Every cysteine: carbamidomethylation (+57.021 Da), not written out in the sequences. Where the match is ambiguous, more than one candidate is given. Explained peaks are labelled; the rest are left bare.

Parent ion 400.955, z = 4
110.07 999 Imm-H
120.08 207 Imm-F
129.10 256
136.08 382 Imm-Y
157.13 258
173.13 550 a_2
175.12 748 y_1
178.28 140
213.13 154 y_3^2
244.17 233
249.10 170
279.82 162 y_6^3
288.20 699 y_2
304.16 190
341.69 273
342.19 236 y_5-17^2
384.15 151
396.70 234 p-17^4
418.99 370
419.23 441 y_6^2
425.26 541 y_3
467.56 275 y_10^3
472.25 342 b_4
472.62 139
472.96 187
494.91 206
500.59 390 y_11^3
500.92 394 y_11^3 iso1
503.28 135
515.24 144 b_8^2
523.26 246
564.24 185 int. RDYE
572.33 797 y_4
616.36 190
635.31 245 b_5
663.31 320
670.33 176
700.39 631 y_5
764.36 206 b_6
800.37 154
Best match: TVRDYEHQFHLR [99%]
Modified residues: none
Calculated monoisotopic mass: 1599.7906 Da
Share of listed intensity explained: 70%
Protein: Rab GTPase-binding effector protein 1 (RABEP1, Q15276)
Residues: 124-135
Precursor neutral mass: 1599.791 Da
Specificity: one end was not made by the enzyme

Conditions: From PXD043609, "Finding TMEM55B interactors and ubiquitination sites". In terms of species, the sample is from Homo sapiens. Experimental condition: strain: U2OS; material: cells; genotype: overexpression of TMEM55B-GFP; extract: GFP immunoprecipitation, gel bands. Peptides were produced with trypsin as the protease. Recorded with HCD fragmentation (instrument: Orbitrap Fusion Lumos).